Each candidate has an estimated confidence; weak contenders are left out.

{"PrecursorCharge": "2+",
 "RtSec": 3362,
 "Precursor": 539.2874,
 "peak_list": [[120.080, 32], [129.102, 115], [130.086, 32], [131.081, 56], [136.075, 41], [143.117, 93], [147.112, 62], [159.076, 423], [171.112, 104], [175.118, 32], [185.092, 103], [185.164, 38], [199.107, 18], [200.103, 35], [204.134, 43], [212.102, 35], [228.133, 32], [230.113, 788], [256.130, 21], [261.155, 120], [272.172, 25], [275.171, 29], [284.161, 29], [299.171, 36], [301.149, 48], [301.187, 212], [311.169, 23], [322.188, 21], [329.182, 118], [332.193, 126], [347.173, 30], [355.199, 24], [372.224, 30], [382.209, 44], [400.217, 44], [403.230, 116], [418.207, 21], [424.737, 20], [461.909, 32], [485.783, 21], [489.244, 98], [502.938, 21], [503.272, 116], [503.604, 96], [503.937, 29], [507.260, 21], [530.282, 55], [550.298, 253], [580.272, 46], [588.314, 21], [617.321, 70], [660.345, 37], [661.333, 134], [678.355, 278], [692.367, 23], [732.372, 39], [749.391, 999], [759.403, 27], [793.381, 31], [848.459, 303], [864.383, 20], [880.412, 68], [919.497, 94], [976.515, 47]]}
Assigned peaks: 147.112 is y(1); 204.134 is y(2); 261.155 is y(3); 332.193 is y(4); 403.230 is y(5); 550.298 is y(6); 678.355 is y(7); 749.391 is y(8); 848.459 is y(9); 424.737 is y(9)^2+; 919.497 is y(10); 976.515 is y(11); 159.076 is b(2); 230.113 is b(3); 329.182 is b(4); 400.217 is b(5); 129.102 is y(1)-H2O; 130.086 is y(1)-NH3; 661.333 is y(7)-NH3; 732.372 is y(8)-NH3; 212.102 is b(3)-H2O; 311.169 is b(4)-H2O; 382.209 is b(5)-H2O; 131.081 is a(2); 301.187 is a(4); 372.224 is a(5); 530.282 is precursor-H2O^2+; 143.117 is internal AV-CO; 171.112 is internal AV; 200.103 is internal AQ; 228.133 is internal GAV; 299.171 is internal VAQ; 347.173 is internal AQF; 418.207 is internal AQFA; 120.080 is imm(F)
Suggested sequence: TGAVAQFAAGGK
Confidence in the match: 99%
Other contenders: n/a
Formula: C47H76N14O15
Error: -1.1 ppm
Intensity explained: 81%
Bonds covered: 11 of 11
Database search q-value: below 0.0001
Order not fixed by the main ion series: none

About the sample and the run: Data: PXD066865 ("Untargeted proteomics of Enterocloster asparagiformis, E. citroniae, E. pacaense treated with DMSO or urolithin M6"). Sample conditions: material: cell lysate; treatment: vehicle (DMSO); time: 4 h. Protease used: trypsin. Acquisition instrument: Orbitrap Fusion.